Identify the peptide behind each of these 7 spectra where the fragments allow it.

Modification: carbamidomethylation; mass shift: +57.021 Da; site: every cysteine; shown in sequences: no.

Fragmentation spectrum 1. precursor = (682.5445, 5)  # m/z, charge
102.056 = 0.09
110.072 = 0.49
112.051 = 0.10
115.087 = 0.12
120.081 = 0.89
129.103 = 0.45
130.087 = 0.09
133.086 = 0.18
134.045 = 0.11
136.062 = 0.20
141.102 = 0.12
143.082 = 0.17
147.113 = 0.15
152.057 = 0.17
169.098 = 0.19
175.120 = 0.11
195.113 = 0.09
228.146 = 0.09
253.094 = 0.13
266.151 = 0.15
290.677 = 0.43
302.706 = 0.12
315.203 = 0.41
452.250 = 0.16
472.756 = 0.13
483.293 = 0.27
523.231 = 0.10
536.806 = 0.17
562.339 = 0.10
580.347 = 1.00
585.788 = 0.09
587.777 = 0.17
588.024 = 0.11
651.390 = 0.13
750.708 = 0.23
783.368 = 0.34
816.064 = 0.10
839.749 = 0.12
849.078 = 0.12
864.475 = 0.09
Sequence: unidentified

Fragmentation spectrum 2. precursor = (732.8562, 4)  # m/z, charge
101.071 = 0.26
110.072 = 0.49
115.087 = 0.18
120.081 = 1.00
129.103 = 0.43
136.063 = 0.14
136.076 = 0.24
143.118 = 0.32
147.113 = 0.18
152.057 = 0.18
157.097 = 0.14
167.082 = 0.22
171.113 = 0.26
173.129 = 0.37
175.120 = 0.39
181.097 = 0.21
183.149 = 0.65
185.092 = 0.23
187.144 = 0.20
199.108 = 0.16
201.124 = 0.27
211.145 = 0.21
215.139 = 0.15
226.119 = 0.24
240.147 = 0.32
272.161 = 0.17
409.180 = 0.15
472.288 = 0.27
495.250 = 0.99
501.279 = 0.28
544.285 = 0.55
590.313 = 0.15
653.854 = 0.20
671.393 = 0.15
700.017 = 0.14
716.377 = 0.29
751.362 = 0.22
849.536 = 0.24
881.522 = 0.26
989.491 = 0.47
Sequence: none found

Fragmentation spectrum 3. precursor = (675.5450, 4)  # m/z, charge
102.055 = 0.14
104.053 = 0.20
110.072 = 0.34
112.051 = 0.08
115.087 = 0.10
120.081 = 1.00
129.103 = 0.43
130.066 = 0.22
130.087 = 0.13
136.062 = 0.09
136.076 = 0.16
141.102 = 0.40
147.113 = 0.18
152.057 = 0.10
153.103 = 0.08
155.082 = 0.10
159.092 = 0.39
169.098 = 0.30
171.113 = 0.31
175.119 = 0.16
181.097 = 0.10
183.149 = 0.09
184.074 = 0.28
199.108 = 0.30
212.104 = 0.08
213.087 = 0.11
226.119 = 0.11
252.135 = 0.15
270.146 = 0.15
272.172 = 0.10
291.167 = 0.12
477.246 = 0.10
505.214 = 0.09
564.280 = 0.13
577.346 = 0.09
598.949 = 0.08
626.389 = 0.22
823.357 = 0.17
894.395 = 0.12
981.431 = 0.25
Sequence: unknown

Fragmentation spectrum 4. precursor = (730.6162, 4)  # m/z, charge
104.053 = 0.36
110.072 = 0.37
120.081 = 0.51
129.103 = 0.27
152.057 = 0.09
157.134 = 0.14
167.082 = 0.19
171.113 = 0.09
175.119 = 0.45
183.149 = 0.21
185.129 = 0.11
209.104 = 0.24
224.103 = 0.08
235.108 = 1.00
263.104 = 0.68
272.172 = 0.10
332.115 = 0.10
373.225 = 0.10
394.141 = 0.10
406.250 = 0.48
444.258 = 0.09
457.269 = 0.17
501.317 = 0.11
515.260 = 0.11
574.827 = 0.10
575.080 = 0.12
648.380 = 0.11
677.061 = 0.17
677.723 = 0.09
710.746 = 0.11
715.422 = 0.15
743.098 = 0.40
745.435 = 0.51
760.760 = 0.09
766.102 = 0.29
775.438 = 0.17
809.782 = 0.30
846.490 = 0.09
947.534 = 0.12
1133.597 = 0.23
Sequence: no reliable match

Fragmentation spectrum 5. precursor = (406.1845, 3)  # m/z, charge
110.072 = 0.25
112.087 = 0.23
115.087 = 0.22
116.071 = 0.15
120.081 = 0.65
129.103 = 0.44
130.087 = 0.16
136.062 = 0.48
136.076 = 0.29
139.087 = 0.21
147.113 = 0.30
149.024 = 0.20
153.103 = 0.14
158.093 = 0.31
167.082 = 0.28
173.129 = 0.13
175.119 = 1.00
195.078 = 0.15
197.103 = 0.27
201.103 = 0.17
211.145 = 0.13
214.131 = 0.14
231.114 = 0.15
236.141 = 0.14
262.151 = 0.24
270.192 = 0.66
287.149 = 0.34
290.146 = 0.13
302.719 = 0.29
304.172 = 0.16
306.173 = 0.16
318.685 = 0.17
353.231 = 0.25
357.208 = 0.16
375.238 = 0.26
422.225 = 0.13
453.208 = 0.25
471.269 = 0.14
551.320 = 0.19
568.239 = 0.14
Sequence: RLT(ph)PTDYDR
How sure: high
Lower-ranked matches: RLTPT(ph)DYDR, very low
These differ only in where the modification sits.
Identified fragments (first sequence): immonium R-NH3 (112.087) | immonium Y (136.076) | y1-NH3 (158.093) | y1 (175.119) | b2 (270.192) | y2 (290.146) | b3-H3PO4 (353.231) | y3 (453.208) | y4 (568.239)

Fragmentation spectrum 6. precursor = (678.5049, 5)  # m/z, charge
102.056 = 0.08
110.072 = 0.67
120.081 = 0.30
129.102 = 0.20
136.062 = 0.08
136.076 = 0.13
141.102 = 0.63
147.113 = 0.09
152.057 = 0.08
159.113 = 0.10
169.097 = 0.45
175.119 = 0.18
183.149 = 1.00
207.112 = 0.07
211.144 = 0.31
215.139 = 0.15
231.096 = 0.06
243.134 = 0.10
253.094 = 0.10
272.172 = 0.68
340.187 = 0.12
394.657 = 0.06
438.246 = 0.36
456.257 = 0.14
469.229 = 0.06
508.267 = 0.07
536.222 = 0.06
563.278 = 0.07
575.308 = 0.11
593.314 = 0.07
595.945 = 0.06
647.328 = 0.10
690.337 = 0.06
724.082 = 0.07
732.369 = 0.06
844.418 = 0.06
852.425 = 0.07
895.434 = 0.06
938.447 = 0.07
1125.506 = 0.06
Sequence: no peptide assigned

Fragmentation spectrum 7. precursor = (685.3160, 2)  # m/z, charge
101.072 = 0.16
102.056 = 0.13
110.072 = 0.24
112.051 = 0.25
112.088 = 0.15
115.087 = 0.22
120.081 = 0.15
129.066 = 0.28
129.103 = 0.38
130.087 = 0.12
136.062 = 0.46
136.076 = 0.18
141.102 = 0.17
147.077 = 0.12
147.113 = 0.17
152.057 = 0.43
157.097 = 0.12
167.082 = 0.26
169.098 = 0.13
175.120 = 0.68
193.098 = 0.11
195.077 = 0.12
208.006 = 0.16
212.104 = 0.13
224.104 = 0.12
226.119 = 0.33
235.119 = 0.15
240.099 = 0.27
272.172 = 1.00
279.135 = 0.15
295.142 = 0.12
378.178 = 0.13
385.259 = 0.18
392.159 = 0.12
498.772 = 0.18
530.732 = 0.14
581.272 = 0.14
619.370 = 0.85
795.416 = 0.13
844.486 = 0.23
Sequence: EQTS(ph)PQPHIPR
How sure: moderate
Lower-ranked matches: EQT(ph)SPQPHIPR, very low
These differ only in where the modification sits.
Identified fragments (first sequence): immonium Q (101.072) | a1 (102.056) | immonium H (110.072) | immonium R-NH3 (112.088) | y1 (175.120) | b2-H2O (240.099) | y2 (272.172) | y3 (385.259) | y5 (619.370) | y7 (844.486)

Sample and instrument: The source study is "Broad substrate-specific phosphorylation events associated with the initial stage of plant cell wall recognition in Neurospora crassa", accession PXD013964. The sample is from Neurospora crassa. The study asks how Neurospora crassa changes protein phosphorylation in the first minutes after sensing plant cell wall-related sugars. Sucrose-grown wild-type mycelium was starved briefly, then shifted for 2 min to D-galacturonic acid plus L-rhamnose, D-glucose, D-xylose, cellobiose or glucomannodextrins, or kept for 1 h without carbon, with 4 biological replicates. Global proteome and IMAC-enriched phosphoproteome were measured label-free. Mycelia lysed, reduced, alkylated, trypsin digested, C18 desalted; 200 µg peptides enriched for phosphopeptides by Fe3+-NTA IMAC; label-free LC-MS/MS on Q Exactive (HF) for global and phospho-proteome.